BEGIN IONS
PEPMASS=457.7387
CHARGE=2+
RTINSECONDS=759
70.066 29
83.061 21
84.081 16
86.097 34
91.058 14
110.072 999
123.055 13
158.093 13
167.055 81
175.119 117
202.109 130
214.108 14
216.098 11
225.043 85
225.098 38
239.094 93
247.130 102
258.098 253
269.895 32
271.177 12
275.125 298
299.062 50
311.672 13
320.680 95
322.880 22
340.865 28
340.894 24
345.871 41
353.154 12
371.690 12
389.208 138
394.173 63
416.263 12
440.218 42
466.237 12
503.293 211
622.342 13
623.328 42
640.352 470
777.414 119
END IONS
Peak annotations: y1 175.119; y3 416.263; y4 503.293; y5 640.352; y5²⁺ 320.680; y6 777.414; y6²⁺ 389.208; b2 275.125; y1-NH3 158.093; y2-NH3 271.177; y5-H2O 622.342; y5-NH3 623.328; y5-H2O²⁺ 311.672; b3-H2O 394.173; a2 247.130; SQ internal 216.098; HS internal 225.098; HSQ internal 353.154; imm. L/I 86.097; imm. H 110.072
First choice: HHHSQLR (0.99)
Modified residues: none | Molecular formula: C38H59N17O10 | Calculated mass: 913.4631 Da | Precursor error: -0.3 ppm | Order not fixed by the main ion series: Q5-L6

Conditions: In terms of species, the sample is from Arabidopsis thaliana. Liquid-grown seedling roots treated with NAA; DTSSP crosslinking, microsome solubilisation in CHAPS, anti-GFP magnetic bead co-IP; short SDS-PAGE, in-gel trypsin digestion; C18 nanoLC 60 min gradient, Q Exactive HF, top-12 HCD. Sample conditions: strain: Col-0; material: roots; treatment: naphthyl acetic acid; dose: 5 µM; time: 3 days after treatment (17 days growth); medium: 0.3x Murashige and Skoog, 1% sucrose, liquid; extract: anti-GFP co-immunoprecipitation of crosslinked microsomes. Digestion: trypsin.